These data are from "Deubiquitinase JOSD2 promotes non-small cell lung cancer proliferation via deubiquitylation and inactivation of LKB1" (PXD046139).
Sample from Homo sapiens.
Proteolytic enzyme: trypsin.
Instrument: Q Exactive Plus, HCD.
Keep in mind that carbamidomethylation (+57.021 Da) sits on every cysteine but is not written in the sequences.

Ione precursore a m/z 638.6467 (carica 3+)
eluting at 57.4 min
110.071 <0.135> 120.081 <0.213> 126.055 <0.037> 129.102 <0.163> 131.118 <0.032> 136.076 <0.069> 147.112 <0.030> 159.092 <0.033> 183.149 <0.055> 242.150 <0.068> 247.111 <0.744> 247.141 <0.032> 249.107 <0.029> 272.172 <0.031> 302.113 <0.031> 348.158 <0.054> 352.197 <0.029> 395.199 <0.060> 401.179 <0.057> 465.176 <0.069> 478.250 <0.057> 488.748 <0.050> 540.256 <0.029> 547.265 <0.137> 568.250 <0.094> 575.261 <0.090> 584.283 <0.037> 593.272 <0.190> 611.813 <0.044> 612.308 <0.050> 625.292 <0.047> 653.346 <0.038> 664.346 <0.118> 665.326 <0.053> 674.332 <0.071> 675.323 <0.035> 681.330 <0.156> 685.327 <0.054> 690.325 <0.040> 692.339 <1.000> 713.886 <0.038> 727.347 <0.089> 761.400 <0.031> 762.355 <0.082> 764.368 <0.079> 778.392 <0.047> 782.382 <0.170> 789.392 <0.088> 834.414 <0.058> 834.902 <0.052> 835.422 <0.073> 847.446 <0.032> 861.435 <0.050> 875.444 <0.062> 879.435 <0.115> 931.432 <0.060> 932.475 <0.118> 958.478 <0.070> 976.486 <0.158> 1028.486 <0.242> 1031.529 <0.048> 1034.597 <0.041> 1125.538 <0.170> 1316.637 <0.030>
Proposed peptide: KYWDVPPPGFEHITPM
Match confidence: 99%
Elemental formula: C92H128N20O23S
Calculated mass: 1912.9182 Da
Error: +0.0 ppm
Bonds covered: 9 of 15
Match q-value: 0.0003
From protein: Splicing factor U2AF 65 kDa subunit (U2AF2, P26368)
Organism: Homo sapiens
Assignments: 247.111 (y2), 348.158 (y3), 727.347 (y6), 931.432 (y8), 1028.486 (y9), 1125.538 (y10), 593.272 (b4), 692.339 (b5), 789.392 (b6), 395.199 (b6^2), 1316.637 (b11), 834.414 (b14^2), 575.261 (b4-H2O), 674.332 (b5-H2O), 664.346 (a5), 761.400 (a6), 302.113 (int WD), 352.197 (int HIT), 401.179 (int WDV), 465.176 (int YWD), 568.250 (int PGFEH), 681.330 (int PGFEHI), 110.071 (imm H), 120.081 (imm F), 136.076 (imm Y), 159.092 (imm W)